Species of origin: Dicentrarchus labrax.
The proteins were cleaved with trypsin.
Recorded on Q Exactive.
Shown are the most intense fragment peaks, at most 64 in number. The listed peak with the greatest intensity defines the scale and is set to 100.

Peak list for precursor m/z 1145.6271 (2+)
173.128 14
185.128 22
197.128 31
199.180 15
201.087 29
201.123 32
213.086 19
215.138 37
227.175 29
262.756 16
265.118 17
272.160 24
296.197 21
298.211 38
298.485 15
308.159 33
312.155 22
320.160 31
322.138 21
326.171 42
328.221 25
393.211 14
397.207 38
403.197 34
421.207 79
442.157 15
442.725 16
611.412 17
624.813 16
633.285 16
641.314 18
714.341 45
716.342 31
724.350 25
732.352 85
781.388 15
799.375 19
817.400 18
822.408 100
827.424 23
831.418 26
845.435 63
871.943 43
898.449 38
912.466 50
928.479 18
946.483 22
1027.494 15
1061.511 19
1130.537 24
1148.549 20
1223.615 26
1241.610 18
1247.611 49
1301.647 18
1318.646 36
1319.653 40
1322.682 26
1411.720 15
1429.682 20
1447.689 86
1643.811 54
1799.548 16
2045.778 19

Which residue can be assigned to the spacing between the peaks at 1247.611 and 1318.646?
The observed gap, 71.035, agrees with the residue mass of alanine (A), 71.037.

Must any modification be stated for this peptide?
No, none to report.

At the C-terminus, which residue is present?
Threonine (T)

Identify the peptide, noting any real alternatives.
1. VGYTPDVLTDSVAELTVALLLT (near certain, 99%)

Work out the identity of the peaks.
int. TV-CO 173.128, int. AL 185.128, int. LL-CO 199.180, int. AE 201.087, int. TV 201.123, int. PD 213.086, y2-H2O 215.138, int. LL 227.175, int. YT 265.118, int. TVA 272.160, int. ALL 298.211, int. PDV 312.155, b3 320.160, int. GYT 322.138, y3-H2O 328.221, a4 393.211, b4-H2O 403.197, b4 421.207, y6-H2O 611.412, b6 633.285, int. PDVLTD 641.314, b7-H2O 714.341, b7 732.352, b8-H2O 827.424, b8 845.435, b9-H2O 928.479, b9 946.483, b10 1061.511, b11-H2O 1130.537, b11 1148.549, b12 1247.611, b13 1318.646, b13 isotope 1319.653, b14-H2O 1429.682, b14 1447.689, b16-H2O 1643.811